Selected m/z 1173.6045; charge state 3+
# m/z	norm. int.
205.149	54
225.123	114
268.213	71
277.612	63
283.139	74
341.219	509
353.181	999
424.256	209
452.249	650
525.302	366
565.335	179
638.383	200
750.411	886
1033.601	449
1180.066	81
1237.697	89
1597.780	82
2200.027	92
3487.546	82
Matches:
  QLQVINAMIDPDGTLEALNNMGFPNAILPSPPK	0.60
Observed mass: 3517.792 Da
Peak labels:
* 225.123 = b2-NH3
* 283.139 = internal-PNA
* 341.219 = y3
* 353.181 = b3-NH3
* 452.249 = b4-NH3
* 525.302 = y5
* 565.335 = b5-NH3
* 638.383 = y6
* 750.411 = b7-NH3
* 1033.601 = y10
* 1237.697 = y12

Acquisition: Origin (species): Cricetulus griseus. The sample: strain: CHO cells; material: cells; extract: membrane fraction. The digestion used trypsin. Spectra were acquired on Q Exactive HF. Peaks come from MaxQuant's processed lists, in which most multiply charged fragments are given as 1+.